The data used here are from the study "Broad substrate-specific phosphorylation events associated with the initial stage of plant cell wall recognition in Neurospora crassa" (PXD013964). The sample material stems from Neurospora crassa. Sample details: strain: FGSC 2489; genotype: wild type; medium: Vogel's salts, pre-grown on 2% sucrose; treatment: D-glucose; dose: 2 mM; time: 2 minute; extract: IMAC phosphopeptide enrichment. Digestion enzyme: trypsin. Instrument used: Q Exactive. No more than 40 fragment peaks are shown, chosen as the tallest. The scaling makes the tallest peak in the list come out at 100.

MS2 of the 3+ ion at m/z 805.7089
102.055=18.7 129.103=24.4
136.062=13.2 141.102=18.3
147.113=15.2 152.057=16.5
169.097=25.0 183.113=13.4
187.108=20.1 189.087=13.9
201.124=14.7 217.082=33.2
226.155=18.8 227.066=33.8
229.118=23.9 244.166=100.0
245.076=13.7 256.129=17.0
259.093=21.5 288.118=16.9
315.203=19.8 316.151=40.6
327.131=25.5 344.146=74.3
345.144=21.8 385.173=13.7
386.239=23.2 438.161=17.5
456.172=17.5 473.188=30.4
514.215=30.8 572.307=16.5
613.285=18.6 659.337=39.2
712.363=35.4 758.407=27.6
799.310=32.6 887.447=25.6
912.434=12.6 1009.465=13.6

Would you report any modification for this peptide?
Yes. Mods: acetylation on the N-terminus.

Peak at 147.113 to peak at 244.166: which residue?
The gap equals 97.053 and corresponds to proline (P), which has a residue mass of 97.053.

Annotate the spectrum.
147.113 y1 +K
244.166 y2 +P
315.203 y3 +A
386.239 y4 +A
572.307 y6 +AD
659.337 y7 +S
758.407 y8 +V
887.447 y9 +E
245.076 b2 +[Acetyl]-SD
344.146 b3 +V
473.188 b4 +E
129.103 y1-H2O
226.155 y2-H2O
227.066 b2-H2O
799.310 b7-H2O
102.055 a1
217.082 a2
316.151 a3
141.102 internal-PA-CO
169.097 internal-PA
183.113 internal-TV-H2O
187.108 internal-VS
201.124 internal-TV
229.118 internal-VE
256.129 internal-PAS
259.093 internal-EE
288.118 internal-ASE
327.131 internal-ENT-H2O
345.144 internal-ENT
385.173 internal-PASE
514.215 internal-PASEE
613.285 internal-PASEEV

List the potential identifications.
1) [Acetyl]-SDVEENTVPASEEVEVSADAAPK - firm, 99%

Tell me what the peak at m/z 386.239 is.
Assignment for m/z 386.239: y4, i.e. the last 4 residues (AAPK), charge 1+.

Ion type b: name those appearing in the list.
b2, b3 and b4.